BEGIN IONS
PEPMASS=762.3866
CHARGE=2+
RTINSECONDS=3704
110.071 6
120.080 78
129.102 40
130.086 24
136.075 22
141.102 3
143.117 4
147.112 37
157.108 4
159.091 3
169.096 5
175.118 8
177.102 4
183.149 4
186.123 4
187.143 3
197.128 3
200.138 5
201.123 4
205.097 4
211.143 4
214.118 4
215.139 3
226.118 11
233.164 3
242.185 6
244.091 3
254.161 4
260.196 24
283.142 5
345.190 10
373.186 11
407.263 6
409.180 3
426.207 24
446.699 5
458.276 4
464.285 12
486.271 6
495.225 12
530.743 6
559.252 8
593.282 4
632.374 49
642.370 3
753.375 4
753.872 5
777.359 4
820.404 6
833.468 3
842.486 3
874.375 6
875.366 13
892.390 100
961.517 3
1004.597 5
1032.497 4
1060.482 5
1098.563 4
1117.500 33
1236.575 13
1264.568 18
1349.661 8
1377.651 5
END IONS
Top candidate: RPGDFGFDPAGFLK (prob. 99%)
Mods: none; Elemental formula: C72H102N18O19; Monoisotopic mass: 1522.7569 Da; Bond coverage: 9 of 13; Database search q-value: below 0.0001; Protein: Protein fucoxanthin chlorophyll a/c protein (Lhcr4, B7FQE1); Protein positions: 160-173; Observed mass: 1522.759 Da; Residues the ladder does not order: R1-P2, G3-D4, F5-F7
Ions assigned: 120.080 (F immonium), 129.102 (y1-H2O), 130.086 (y1-NH3), 141.102 (int. PA-CO), 147.112 (y1), 169.096 (int. PA), 177.102 (int. FG-CO), 205.097 (int. FG), 226.118 (int. PAG), 242.185 (y2-H2O), 254.161 (b2), 260.196 (y2), 373.186 (int. PAGF), 407.263 (y3), 409.180 (b4-NH3), 426.207 (b4), 446.699 (b8 2+), 464.285 (y4), 486.271 (int. PAGFL), 495.225 (b9 2+), 530.743 (b10 2+), 559.252 (b11 2+), 632.374 (y6), 753.375 (precursor-H2O 2+), 753.872 (precursor-NH3 2+), 777.359 (b7), 874.375 (b8-H2O), 875.366 (b8-NH3), 892.390 (b8), 1060.482 (b10), 1098.563 (y10), 1117.500 (b11), 1236.575 (a12), 1264.568 (b12), 1349.661 (a13), 1377.651 (b13)

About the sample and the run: The specimen is from Phaeodactylum tricornutum. Proteins were subjected to digestion with trypsin. Note that the instrument was Q Exactive Plus.